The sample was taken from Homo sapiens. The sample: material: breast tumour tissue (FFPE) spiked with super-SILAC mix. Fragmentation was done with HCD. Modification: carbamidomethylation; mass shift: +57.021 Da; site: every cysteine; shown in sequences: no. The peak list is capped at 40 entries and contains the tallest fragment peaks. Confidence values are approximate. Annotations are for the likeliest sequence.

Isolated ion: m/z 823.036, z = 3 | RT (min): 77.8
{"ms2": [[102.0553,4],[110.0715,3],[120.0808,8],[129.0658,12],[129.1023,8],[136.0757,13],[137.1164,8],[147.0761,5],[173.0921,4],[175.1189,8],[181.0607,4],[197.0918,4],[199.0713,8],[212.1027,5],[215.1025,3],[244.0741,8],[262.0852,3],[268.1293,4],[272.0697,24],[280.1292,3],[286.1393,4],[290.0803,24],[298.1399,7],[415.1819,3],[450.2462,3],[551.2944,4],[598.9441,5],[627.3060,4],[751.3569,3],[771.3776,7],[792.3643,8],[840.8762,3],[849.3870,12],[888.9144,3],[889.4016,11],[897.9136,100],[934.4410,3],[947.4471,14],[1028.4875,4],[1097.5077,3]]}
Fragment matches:
  897.9136 y15²⁺
  947.4471 y16²⁺
  136.0757 immonium Y
  129.0658 int(GA)
  849.3870 y14²⁺
  889.4016 y15-NH3²⁺
  175.1189 y1
  792.3643 y13²⁺
  120.0808 immonium F
  771.3776 y7
  212.1027 int(PN)
  551.2944 y5
  627.3060 y10²⁺
  102.0553 immonium E
  888.9144 y15-H2O²⁺
  934.4410 y8
  450.2462 y4
  1097.5077 y9
  840.8762 y14-NH3²⁺
Putative peptide: (ac)-ENKCVPNSNERYYGYTGAFR
P(correct): 90%
Chemical formula: C107H155N31O35S
Matched intensity: 62%
Protein: Lactotransferrin (LTF, P02788)
Location: 533-552